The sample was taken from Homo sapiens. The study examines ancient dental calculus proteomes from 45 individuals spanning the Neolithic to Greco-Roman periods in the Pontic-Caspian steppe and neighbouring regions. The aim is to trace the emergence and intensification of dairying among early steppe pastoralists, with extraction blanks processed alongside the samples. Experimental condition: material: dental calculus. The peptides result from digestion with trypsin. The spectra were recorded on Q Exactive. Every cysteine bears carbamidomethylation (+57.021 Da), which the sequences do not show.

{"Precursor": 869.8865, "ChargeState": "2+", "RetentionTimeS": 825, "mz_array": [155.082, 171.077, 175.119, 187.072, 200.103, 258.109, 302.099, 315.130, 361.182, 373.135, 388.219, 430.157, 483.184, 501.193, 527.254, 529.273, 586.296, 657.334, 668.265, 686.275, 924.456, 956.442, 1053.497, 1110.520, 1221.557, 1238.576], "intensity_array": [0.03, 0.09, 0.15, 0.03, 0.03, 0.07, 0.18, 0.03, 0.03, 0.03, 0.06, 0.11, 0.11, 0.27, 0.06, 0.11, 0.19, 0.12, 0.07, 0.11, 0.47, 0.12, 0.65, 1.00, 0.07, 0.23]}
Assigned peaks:
175.119: y1 +R
956.442: y11
1053.497: y12 +P
527.254: y12++
1110.520: y13 +G
1238.576: y15 +AG
187.072: b2 +AD
302.099: b3 +D
373.135: b4 +A
430.157: b5 +G
501.193: b6 +A
686.275: b9 +AGG
1221.557: y15-NH3
483.184: b6-H2O
668.265: b9-H2O
155.082: int GP
200.103: int AGA
315.130: int DAGA
Sequence: ADDAGAAGGPGGPGGPGMGNR, 90%
Modified residues: none
Molecular formula: C68H107N25O27S
Monoisotopic mass: 1737.7489 Da
Intensity explained: 74%
Cleavages seen: 9 of 20
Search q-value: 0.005
Source protein: Small ribosomal subunit protein uS5 (RPS2, P15880)
Protein's organism: Homo sapiens
Neutral mass: 1737.758 Da